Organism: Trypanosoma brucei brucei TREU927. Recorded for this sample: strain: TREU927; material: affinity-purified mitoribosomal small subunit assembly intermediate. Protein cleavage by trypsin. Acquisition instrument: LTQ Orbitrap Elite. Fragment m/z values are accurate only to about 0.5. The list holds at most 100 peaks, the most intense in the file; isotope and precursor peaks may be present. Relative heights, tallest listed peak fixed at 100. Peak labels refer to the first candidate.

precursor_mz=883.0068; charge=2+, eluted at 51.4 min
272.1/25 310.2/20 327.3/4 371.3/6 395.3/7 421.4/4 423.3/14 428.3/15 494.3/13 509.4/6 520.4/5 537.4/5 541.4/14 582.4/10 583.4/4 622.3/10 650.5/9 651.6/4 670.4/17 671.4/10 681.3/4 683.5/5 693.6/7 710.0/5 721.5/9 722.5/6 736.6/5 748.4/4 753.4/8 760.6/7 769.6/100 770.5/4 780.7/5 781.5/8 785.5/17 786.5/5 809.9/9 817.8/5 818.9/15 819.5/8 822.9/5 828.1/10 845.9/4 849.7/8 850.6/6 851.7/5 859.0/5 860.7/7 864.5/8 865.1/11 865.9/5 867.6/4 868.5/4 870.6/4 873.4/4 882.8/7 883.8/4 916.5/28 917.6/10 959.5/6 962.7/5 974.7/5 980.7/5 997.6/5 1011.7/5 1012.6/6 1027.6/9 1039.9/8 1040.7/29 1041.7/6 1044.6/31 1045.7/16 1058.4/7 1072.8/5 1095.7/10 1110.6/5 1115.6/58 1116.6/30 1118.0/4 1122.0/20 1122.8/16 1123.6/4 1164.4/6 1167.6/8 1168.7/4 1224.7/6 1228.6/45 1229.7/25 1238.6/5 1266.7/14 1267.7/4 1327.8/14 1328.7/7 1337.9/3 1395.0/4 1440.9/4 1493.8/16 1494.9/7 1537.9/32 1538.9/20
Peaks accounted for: 272.1 is y2, 371.3 is y3, 428.3 is y4, 541.4 is y5, 670.4 is y6, 785.5 is y7, 916.5 is y8, 1044.6 is y9, 1115.6 is y10, 1228.6 is y11, 1327.8 is y12, 1440.9 is y13, 1537.9 is y14, 769.6 is y14(2+), 537.4 is b5, 650.5 is b6, 721.5 is b7, 849.7 is b8, 980.7 is b9, 1095.7 is b10, 1224.7 is b11, 1337.9 is b12, 1493.8 is b14, 1027.6 is y9-NH3, 421.4 is b4-NH3, 520.4 is b5-NH3, 962.7 is b9-H2O, 509.4 is a5, 693.6 is a7, 651.6 is b6 iso1, 786.5 is y7 iso1, 917.6 is y8 iso1, 1045.7 is y9 iso1, 1116.6 is y10 iso1, 1229.7 is y11 iso1, 1328.7 is y12 iso1, 1494.9 is b14 iso1, 1538.9 is y14 iso1
Candidate: KVPLVLAQMDELGVPR - 99%
Calculated monoisotopic mass: 1763.9968 Da
Bonds covered: 13 of 15
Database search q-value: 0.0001
Protein: Pentacotripeptide-repeat region of PRORP domain-containing protein (Tb03.5L5.360, Q580V1)
Taxon: Trypanosoma brucei
Observed mass: 1763.999 Da
Residues whose order the peaks leave open: K1-V2, P15-R16